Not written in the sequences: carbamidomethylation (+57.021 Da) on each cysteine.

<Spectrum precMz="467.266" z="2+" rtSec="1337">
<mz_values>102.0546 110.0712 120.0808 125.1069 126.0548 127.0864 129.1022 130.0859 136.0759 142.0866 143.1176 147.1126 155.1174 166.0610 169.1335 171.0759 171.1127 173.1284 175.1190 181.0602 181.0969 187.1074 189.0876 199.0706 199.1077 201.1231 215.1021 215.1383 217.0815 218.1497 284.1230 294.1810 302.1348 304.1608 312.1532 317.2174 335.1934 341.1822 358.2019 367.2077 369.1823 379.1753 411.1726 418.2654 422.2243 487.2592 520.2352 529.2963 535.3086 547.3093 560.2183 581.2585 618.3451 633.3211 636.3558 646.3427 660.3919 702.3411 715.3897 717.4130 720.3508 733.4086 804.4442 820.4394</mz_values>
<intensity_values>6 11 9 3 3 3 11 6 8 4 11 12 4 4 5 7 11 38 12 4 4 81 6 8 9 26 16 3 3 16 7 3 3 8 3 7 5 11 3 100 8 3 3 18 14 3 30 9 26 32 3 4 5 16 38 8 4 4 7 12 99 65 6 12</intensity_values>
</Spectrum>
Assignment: LSPTLSSTK [confident, 99%]
Explained intensity: 39%
Measured neutral mass: 932.517 Da
Order not fixed by the main ion series: S7-T8
Peak assignments: 147.1126 is y1, 335.1934 is y3, 422.2243 is y4, 535.3086 is y5, 636.3558 is y6, 733.4086 is y7, 367.2077 is y7²⁺, 820.4394 is y8, 201.1231 is b2, 129.1022 is y1-H2O, 130.0859 is y1-NH3, 618.3451 is y6-H2O, 358.2019 is y7-H2O²⁺, 173.1284 is a2
Further peaks fit a co-eluting peptide: ESGLETVAK, charge 2, m/z 467.25; its peaks: 217.0815 is b2, 218.1497 is y2, 317.2174 is y3, 418.2654 is y4, 547.3093 is y5, 660.3919 is y6, 717.4130 is y7, 804.4442 is y8

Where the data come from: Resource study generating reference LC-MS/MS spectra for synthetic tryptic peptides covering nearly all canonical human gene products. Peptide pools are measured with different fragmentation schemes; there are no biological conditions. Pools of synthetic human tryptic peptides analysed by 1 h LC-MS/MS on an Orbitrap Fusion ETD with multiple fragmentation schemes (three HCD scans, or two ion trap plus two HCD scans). Experimental condition: run type: standard. Precursor fragmentation: HCD. The peptides are synthetic standards.